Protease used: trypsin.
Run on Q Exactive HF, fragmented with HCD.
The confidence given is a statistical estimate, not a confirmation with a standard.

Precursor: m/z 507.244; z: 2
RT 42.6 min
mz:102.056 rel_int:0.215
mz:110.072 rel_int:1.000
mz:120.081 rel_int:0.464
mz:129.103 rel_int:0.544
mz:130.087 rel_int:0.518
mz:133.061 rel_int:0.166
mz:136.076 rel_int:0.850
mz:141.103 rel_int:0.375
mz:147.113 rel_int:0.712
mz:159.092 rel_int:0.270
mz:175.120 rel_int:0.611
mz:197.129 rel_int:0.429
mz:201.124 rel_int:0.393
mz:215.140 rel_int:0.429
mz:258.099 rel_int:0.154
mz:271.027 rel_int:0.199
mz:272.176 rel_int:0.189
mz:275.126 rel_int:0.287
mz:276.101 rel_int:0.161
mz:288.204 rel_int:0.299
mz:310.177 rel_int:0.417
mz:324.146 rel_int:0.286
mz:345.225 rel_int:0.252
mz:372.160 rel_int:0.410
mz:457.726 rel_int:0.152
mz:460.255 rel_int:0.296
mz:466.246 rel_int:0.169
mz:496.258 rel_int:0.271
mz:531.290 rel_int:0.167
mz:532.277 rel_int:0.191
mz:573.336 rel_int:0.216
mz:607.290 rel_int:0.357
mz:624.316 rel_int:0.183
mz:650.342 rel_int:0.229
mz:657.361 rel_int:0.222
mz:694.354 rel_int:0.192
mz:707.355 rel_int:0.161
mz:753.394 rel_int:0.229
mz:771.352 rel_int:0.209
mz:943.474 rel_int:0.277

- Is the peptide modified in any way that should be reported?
  Yes. Modification(s): oxidation on M3.

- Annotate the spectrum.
  147.113: y1 +K | 310.177: y2 +Y | 496.258: y3 +W | 624.316: y4 +Q | 771.352: y5 +M[Oxidation] | 129.103: y1-H2O | 130.087: y1-NH3 | 607.290: y4-NH3 | 707.355: y5-CH4SO | 372.160: b3-H2O | 102.056: a1 | 215.140: a2 | 136.076: imm(Y) | 159.092: imm(W)

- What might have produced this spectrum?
  ELM[Oxidation]QWYK
Estimated confidence: 0.99
Other contenders: nothing close

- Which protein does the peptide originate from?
  Serine/threonine-protein phosphatase 5 (PPP5C, P53041), residues 193 to 199.

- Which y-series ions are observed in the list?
  y1, y2, y3, y4 and y5.